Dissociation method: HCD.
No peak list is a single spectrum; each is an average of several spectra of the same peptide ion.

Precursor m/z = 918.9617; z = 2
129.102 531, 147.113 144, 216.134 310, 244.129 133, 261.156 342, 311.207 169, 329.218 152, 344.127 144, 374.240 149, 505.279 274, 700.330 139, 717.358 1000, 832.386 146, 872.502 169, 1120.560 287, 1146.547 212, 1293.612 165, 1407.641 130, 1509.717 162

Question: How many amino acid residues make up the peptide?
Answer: Peptide length = 16 residues.

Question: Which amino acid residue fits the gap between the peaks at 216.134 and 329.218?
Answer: The match is leucine or isoleucine (L/I): gap 113.084, residue mass 113.084.

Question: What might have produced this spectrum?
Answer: SKLTNFSNLDPDMLNK, 99%

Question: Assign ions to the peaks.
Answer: 129.102 -> y1-H2O | 147.113 -> y1 | 216.134 -> b2 | 244.129 -> y2-NH3 | 261.156 -> y2 | 311.207 -> b3-H2O | 329.218 -> b3 | 344.127 -> internal PDM | 374.240 -> y3 | 505.279 -> y4 | 700.330 -> y6-NH3 | 717.358 -> y6 | 832.386 -> y7 | 1120.560 -> b10 | 1146.547 -> y10 | 1293.612 -> y11

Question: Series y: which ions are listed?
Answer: y1, y2, y3, y4, y6, y7, y10 and y11.

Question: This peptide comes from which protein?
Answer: Spermidine/putrescine-binding periplasmic protein (potD, P0AFK9), residues 102 to 117.

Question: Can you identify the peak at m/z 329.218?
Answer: m/z 329.218 is labelled b3, which refers to the first 3 residues (SKL), charge 1+.

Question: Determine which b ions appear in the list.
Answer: b2, b3 and b10.